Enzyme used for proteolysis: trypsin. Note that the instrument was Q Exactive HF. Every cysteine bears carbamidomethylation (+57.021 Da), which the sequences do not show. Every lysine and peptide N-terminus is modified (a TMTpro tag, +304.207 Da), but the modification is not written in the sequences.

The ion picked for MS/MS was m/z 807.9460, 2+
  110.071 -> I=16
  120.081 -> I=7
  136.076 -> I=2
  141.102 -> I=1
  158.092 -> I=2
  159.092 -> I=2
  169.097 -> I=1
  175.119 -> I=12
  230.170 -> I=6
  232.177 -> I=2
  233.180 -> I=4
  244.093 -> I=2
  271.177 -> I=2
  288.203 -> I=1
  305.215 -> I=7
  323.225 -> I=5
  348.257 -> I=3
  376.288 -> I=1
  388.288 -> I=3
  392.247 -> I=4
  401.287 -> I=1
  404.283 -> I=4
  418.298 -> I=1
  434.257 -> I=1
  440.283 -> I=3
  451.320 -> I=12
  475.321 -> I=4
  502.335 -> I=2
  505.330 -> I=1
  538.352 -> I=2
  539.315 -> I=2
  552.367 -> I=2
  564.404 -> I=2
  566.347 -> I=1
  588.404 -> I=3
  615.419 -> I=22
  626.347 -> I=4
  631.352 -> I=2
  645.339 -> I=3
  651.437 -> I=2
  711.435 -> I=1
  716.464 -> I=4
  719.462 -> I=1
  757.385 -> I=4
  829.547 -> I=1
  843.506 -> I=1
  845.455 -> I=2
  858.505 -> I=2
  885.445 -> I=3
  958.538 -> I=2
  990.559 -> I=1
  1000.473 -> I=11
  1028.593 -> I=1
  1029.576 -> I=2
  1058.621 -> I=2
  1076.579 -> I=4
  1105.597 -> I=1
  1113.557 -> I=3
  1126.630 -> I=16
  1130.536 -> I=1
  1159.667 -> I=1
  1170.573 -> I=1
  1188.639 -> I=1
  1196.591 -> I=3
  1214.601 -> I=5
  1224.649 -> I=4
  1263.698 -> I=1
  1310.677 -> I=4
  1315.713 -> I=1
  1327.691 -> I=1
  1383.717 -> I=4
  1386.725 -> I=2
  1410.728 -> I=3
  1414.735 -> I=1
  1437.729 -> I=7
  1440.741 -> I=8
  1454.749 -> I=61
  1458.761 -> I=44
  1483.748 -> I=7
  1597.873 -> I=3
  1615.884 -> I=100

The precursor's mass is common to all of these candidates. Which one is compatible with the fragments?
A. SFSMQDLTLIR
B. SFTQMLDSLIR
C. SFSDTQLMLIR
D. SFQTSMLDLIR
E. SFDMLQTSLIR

Result: A, SFSMQDLTLIR. Matching b and y ions: 16 for A, 8 for B, 9 for C, 8 for D and 8 for E.

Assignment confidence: secure, 99%
Matched peaks:
mz,ion
120.08,imm F
158.09,y1-NH3
175.12,y1
271.18,y2-NH3
288.20,y2
305.22,intact tag
392.25,b1
401.29,y3
502.34,y4
539.32,b2
615.42,y5
626.35,b3
757.39,b4
858.51,y7
885.45,b5
1000.47,b6
1076.58,y9
1113.56,b7
1196.59,b8-H2O
1214.60,b8
1327.69,b9